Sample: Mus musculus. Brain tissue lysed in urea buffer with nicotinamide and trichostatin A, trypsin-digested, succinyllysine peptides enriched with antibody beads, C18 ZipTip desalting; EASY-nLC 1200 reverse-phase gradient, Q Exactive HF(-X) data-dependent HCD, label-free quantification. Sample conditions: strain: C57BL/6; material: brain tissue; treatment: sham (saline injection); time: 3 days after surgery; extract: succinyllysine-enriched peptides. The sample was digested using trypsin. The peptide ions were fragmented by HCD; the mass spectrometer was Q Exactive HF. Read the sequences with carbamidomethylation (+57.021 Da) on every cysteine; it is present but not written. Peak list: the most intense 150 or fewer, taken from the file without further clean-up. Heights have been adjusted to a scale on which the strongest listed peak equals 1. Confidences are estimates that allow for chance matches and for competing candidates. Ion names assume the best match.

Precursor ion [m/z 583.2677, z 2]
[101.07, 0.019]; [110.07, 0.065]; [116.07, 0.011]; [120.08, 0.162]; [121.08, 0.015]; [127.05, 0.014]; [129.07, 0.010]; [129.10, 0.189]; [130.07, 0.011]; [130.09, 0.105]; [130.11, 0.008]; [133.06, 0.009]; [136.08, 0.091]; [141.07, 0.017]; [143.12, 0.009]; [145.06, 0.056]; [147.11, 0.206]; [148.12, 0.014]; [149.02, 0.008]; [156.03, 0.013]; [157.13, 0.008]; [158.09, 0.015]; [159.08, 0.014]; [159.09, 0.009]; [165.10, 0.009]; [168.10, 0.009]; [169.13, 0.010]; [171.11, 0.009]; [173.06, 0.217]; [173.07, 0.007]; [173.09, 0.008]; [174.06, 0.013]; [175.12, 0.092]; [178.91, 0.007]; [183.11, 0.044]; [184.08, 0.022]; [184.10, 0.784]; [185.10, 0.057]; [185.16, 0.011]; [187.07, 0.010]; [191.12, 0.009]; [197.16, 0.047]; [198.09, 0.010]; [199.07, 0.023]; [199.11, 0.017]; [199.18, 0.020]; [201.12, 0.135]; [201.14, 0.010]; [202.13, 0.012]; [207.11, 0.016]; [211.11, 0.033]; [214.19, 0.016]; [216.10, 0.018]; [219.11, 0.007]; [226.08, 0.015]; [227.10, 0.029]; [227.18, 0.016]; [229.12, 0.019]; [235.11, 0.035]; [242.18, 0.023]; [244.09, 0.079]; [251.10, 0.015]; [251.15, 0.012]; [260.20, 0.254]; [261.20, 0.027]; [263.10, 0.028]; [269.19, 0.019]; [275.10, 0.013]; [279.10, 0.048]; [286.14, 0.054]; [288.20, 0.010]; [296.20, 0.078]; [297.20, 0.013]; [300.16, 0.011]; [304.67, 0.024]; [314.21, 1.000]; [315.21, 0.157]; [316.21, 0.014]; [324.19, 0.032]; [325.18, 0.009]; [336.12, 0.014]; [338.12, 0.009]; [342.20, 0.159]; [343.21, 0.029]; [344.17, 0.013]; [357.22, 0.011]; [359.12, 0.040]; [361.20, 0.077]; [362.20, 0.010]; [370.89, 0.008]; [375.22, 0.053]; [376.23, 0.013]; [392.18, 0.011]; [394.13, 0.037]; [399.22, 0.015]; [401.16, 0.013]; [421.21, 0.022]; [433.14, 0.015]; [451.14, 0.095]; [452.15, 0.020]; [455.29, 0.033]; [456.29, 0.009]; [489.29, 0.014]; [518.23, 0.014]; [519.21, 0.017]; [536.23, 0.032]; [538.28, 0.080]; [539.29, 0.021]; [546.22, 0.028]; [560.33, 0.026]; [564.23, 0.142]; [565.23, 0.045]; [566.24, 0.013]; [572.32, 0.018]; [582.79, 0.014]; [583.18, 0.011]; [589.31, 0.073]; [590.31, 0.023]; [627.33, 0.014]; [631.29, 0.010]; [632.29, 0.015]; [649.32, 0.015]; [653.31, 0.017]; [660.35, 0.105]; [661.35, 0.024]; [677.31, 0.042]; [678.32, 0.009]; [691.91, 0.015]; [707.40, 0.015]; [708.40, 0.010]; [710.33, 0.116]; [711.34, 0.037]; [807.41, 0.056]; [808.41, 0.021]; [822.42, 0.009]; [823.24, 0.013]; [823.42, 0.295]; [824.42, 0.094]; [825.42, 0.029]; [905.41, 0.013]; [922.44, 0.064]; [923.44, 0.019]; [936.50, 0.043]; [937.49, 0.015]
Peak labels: imm(F) = 120.08 | imm(F) M+1 = 121.08 | a2 = 145.06 | y1-NH3 = 158.09 | imm(W) = 159.09 | b2 = 173.06 | b2 M+1 = 174.06 | y1 = 175.12 | a3 = 216.10 | b3-H2O = 226.08 | b3 = 244.09 | y2-NH3 = 344.17 | b4 = 359.12 | y2 = 361.20 | y2 M+1 = 362.20 | y3 = 589.31 | y3 M+1 = 590.31 | y4 = 660.35 | y4 M+1 = 661.35 | y5 = 807.41 | y5 M+1 = 808.41 | y6-NH3 = 905.41 | y6 = 922.44 | y6 M+1 = 923.44
Best hit: DGADFAK[+100.0160]WR
Assignment confidence: high, 99%
Formula: C52H72N14O17; Order not fixed by the main ion series: D1-G2